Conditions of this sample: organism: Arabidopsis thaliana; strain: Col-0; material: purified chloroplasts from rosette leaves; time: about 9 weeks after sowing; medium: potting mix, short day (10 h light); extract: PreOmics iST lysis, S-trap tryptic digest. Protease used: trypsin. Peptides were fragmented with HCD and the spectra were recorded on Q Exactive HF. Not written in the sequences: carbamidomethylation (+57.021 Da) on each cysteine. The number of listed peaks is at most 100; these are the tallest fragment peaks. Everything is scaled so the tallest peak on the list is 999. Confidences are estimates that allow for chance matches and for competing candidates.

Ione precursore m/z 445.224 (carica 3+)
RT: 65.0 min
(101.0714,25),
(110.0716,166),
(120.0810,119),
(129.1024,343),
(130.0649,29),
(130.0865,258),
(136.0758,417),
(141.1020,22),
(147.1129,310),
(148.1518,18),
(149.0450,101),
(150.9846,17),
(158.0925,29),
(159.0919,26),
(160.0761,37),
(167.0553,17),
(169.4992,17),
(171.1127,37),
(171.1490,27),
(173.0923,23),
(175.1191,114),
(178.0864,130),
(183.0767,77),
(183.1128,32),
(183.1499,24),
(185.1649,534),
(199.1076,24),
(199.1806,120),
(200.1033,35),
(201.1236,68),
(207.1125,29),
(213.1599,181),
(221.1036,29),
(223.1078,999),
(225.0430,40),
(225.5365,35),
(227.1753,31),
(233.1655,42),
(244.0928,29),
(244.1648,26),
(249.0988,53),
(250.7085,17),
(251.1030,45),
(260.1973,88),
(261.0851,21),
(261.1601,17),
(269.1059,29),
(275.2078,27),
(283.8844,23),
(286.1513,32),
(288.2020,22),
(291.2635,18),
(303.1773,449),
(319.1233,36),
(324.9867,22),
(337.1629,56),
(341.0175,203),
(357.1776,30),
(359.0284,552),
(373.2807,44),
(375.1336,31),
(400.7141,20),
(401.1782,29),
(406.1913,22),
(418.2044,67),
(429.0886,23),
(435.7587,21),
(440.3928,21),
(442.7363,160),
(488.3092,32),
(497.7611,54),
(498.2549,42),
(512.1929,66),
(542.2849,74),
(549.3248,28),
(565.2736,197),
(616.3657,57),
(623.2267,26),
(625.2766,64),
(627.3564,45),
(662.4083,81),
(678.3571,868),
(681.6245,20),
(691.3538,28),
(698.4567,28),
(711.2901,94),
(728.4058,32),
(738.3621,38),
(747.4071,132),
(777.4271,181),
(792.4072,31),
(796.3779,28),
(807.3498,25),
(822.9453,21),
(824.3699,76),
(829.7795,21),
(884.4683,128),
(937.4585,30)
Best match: SYAQHMQDLIK, probability 0.99
PTMs: none
Chemical formula: C58H92N16O18S
Monoisotopic mass: 1332.6496 Da
Peak assignments:
mz,ion
101.0714,imm. Q
110.0716,imm. H
129.1024,y1-H2O
130.0865,y1-NH3
136.0758,imm. Y
147.1129,y1
223.1078,a2
251.1030,b2
260.1973,y2
337.1629,internal-AQH
357.1776,internal-QDL
373.2807,y3
375.1336,internal-MQD
442.7363,y7++
488.3092,y4
497.7611,y8-H2O++
498.2549,y8-NH3++
512.1929,internal-HMQD
542.2849,y9++
616.3657,y5
747.4071,y6
884.4683,y7